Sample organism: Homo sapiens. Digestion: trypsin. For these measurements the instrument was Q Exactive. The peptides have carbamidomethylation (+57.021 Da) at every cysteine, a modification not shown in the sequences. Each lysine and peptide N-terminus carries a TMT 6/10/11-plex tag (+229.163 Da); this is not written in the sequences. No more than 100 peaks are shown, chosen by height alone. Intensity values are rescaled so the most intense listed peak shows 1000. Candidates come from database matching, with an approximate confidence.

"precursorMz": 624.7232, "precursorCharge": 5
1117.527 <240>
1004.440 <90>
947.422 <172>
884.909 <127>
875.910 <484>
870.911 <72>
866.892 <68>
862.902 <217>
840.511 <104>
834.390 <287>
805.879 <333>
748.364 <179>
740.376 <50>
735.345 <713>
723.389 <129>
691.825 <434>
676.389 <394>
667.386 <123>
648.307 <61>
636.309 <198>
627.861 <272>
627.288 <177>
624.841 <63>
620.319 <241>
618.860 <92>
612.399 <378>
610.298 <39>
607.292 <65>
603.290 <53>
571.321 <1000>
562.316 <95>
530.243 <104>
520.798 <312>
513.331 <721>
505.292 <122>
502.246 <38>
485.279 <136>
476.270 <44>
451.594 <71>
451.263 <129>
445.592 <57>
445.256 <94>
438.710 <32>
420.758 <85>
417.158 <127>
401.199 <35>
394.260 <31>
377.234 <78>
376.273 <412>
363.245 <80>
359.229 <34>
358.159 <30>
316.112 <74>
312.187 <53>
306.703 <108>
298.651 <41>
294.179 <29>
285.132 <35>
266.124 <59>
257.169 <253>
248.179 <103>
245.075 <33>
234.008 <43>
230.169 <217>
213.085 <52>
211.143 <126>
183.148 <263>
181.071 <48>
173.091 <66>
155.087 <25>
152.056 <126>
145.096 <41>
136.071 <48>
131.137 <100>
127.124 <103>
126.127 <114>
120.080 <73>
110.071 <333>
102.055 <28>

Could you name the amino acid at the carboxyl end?
Lysine (K)

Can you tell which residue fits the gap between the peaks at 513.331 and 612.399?
Between the peaks lies a gap of 99.068, matching valine (V), for which the residue mass is 99.068.

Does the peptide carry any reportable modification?
No, none.

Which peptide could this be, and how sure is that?
FQDDPDGLHQLDGTPLTAEDIVHK
Assignment confidence: high, 99%
Close rivals: none found

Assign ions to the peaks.
102.055 immonium E, 110.071 immonium H, 120.080 immonium F, 126.127 reporter, 127.124 reporter, 131.137 reporter, 145.096 int TA-CO, 173.091 int TA, 183.148 int PL-CO, 211.143 int PL, 213.085 int DP, 230.169 intact tag, 245.075 int ED, 257.169 y2++, 266.124 int HQ, 294.179 int TPL-H2O, 306.703 y3++, 312.187 int TPL, 316.112 int AED, 358.159 int EDI, 363.245 y4++, 376.273 y1+, 377.234 b1+, 417.158 int TAED, 420.758 y5++, 451.263 y10+++, 451.594 y10+++ M+1, 476.270 y6-H2O++, 485.279 y6++, 505.292 b2+, 513.331 y2+, 520.798 y7++, 562.316 y8-H2O++, 571.321 y8++, 603.290 b3-NH3+, 612.399 y3+, 618.860 y9-H2O++, 620.319 b3+, 627.861 y9++, 648.307 int PDGLHQ, 667.386 y10-H2O++, 676.389 y10++, 691.825 b10++, 735.345 b4+, 748.364 b11++, 805.879 b12++, 834.390 b13++, 840.511 y5+, 875.910 b14-H2O++, 884.909 b14++, 947.422 b6+, 1004.440 b7+, 1117.527 b8+

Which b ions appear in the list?
b1, b2, b3, b4, b6, b7, b8, b10, b11, b12, b13 and b14.

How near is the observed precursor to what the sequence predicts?
Theoretical m/z 624.7268; mass error -5.8 ppm.

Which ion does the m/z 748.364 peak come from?
The peak at m/z 748.364 comes from b11++, that is, the first 11 residues (FQDDPDGLHQL), charge 2+.

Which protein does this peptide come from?
Secretogranin-3 (SCG3, Q8WXD2), residues 131 to 154.